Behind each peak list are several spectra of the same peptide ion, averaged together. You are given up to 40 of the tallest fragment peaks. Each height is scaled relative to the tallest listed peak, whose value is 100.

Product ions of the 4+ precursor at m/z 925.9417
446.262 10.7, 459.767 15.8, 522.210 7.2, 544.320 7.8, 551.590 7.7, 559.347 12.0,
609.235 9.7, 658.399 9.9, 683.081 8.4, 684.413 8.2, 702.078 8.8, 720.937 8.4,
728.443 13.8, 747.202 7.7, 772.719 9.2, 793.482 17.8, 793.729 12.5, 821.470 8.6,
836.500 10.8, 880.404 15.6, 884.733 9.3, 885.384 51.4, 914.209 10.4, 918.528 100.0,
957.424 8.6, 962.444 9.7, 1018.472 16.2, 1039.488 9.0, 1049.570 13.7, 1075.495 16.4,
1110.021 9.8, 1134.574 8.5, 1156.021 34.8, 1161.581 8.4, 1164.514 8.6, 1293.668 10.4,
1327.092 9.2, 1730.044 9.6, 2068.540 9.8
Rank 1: Q(-17.03)SWHSYIPYTDRIEYLGGC(+57.02)VNEMPYVLAVEK
How sure: 90%
Calculated monoisotopic mass: 3699.7378 Da
From protein: NADH-quinone oxidoreductase subunit C/D (nuoC, P33599)
Protein positions: 259-289
Organism: Escherichia coli
Fragment matches: 446.262 is y4, 559.347 is y5, 658.399 is y6, 821.470 is y7, 918.528 is y8, 459.767 is y8++, 1049.570 is y9, 522.210 is b4, 609.235 is b5, 885.384 is b7, 880.404 is b14++, 1018.472 is b16++, 1075.495 is b18++, 884.733 is b22+++, 1161.581 is y10-NH3, 962.444 is y17-H2O++

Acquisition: Sample from Escherichia coli. Peptides were fragmented with HCD.